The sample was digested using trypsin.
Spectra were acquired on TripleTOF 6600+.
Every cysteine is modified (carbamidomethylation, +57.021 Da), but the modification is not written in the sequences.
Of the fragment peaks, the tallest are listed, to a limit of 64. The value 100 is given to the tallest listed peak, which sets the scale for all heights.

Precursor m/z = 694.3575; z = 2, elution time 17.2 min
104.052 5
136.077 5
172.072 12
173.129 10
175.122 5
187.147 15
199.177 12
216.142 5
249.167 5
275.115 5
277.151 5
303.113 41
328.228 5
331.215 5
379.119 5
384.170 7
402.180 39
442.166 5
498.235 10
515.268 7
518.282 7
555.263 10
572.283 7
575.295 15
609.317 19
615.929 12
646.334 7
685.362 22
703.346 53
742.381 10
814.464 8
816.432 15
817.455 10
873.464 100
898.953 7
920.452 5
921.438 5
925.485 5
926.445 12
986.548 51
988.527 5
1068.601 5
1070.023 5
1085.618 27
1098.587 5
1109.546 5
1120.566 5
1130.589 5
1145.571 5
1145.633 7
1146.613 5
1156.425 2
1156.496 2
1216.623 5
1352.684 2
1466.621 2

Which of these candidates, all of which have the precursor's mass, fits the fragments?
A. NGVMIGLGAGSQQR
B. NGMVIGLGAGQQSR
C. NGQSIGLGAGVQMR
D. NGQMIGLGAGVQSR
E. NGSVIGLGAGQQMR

B fits best. In terms of matched b and y ions, the counts are 14 for A, 16 for B, 3 for C, 3 for D and 3 for E.

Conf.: high
Peak annotations: {"104.05": "Imm-M", "172.07": "b2", "175.12": "y1", "275.12": "a3", "303.11": "b3", "384.17": "b4-H2O", "402.18": "b4", "498.24": "b5-NH3", "515.27": "b5", "555.26": "b6-NH3", "572.28": "b6", "575.30": "y5", "646.33": "y6", "685.36": "b7", "703.35": "y7", "742.38": "b8", "816.43": "y8", "873.46": "y9", "986.55": "y10", "1085.62": "y11", "1109.55": "b12-NH3", "1216.62": "y12"}